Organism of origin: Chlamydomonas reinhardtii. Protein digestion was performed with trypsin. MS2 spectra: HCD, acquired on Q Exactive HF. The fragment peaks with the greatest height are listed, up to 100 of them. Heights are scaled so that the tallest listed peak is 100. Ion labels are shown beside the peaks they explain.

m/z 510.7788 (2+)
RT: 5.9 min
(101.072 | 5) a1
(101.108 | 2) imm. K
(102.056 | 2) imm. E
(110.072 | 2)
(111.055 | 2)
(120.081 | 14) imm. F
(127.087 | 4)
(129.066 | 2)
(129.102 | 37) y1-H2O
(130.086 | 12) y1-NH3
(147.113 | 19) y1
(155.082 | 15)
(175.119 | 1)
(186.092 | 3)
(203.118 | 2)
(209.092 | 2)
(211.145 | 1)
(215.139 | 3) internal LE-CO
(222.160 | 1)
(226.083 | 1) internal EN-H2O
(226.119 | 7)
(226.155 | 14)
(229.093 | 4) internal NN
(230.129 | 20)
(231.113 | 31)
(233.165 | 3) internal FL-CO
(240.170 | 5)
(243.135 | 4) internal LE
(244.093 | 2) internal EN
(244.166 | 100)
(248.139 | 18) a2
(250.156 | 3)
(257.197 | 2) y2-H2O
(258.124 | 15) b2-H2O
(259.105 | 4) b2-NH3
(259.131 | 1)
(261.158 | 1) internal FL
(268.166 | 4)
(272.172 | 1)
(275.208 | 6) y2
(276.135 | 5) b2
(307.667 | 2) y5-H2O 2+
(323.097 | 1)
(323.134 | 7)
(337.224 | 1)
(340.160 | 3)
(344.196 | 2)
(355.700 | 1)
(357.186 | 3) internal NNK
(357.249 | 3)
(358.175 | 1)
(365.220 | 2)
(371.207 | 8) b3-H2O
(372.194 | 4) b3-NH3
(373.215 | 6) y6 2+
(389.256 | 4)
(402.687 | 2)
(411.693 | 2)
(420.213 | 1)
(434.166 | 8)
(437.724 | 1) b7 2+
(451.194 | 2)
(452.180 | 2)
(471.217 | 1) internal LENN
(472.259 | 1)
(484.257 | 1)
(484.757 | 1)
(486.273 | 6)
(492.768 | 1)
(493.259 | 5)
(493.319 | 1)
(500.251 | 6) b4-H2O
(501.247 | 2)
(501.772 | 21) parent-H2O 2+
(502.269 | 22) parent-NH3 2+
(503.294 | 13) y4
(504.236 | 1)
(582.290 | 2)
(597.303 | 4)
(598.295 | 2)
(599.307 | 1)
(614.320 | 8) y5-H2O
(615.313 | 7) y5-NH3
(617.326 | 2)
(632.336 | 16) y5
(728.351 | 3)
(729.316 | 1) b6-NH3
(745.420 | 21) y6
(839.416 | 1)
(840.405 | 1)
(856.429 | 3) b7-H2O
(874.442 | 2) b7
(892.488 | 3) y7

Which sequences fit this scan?
QFLENNKK
Probability: 99%
Next best: none close